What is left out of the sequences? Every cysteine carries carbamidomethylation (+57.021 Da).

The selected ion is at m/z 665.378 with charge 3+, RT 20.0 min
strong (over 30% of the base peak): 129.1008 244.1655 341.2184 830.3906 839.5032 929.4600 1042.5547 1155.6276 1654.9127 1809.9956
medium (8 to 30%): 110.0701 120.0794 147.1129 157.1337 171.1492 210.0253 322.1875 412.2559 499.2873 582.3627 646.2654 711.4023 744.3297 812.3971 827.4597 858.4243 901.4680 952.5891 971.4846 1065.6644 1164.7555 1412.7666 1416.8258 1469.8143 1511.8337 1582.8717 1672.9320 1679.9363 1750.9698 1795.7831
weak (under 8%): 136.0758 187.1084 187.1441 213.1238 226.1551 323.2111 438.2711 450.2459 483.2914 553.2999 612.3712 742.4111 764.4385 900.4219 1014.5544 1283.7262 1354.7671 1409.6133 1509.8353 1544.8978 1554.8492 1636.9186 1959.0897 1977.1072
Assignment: ALHQQHDVLLKEVAAPPK (prob. 0.99)
Calculated mass: 1993.1109 Da | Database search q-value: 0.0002 | Protein match: WH2 motif domain containing protein (ACA1_127630, L8GE17) | Species: Acanthamoeba castellanii | Residues the ladder does not order: A1-L2, H6-D7
Ions assigned: 110.0701 imm. H; 129.1008 y1-H2O; 147.1129 y1; 157.1337 a2; 226.1551 y2-H2O; 244.1655 y2; 322.1875 b3; 341.2184 y3; 412.2559 y4; 450.2459 b4; 483.2914 y5; 582.3627 y6; 711.4023 y7; 764.4385 y14-NH3(2+); 827.4597 b15(2+); 830.3906 b7; 839.5032 y8; 901.4680 a8; 929.4600 b8; 952.5891 y9; 1014.5544 a9; 1042.5547 b9; 1065.6644 y10; 1155.6276 b10; 1283.7262 b11; 1412.7666 b12; 1416.8258 y13; 1511.8337 b13; 1544.8978 y14; 1582.8717 b14; 1654.9127 y15-H2O; 1672.9320 y15; 1750.9698 b16; 1809.9956 y16
Probable second peptide in the scan: VVKEEYGFDDCVDYKK, charge 3, m/z 665.31; its peaks: 438.2711 y3; 553.2999 y4; 812.3971 y6; 1409.6133 y11; 1795.7831 y14

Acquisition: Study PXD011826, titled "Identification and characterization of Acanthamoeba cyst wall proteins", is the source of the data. Taxon: Acanthamoeba castellanii str. Neff. Recorded for this sample: strain: Neff; material: purified mature cyst walls. Cleavage enzyme: trypsin.